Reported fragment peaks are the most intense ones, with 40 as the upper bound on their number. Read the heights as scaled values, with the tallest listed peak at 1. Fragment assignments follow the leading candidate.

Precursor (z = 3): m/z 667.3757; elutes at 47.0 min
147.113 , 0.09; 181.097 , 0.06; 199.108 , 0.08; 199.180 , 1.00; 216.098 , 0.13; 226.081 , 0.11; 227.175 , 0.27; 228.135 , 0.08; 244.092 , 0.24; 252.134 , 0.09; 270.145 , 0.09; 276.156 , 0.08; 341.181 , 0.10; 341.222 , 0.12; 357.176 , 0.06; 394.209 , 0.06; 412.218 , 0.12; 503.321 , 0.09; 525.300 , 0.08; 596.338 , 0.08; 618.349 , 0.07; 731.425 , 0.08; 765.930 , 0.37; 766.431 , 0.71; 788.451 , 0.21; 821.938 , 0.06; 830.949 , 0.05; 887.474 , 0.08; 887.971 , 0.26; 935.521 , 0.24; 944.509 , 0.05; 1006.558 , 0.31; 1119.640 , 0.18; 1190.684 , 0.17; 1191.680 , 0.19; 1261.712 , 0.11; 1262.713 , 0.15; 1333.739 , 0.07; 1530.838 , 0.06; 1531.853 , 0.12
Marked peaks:
147.11 y1
276.16 y2
503.32 y4
618.35 y5
731.43 y6
788.45 y7
935.52 y8
1006.56 y9
1119.64 y10
1190.68 y11
1261.71 y12
1530.84 y15
765.93 y15^2+
887.47 y17^2+
227.18 b2
341.22 b3
821.94 y16-NH3^2+
199.18 a2
181.10 internal PT-H2O
199.11 internal PT
216.10 internal NE-CO
226.08 internal NE-H2O
228.14 internal IN
244.09 internal NE
252.13 internal PTA-H2O
270.15 internal PTA
341.18 internal PTAA
357.18 internal INE
412.22 internal PTAAA
525.30 internal PTAAAL
1191.68 y11 isotope
1262.71 y12 isotope
Proposed sequence: IINEPTAAALAFGLDKVEK
P(correct): 0.99
Modifications: none
Precursor error: +3.1 ppm
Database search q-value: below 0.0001
Order not shown by the fragments: P5-A7, K16-V17

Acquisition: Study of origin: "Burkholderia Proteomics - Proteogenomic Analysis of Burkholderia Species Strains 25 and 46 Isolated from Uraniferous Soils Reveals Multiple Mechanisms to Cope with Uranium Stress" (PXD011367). Sampled organism(s): Burkholderia sp. H5.7(2011). Conditions of this sample: strain: SRS-46; genome: SAMN08567954; material: cells; treatment: uranyl nitrate; dose: 1000 µM uranium; time: 1 day; medium: 4 M medium with 0.04% yeast extract. Digested with trypsin. Data acquired on Q Exactive.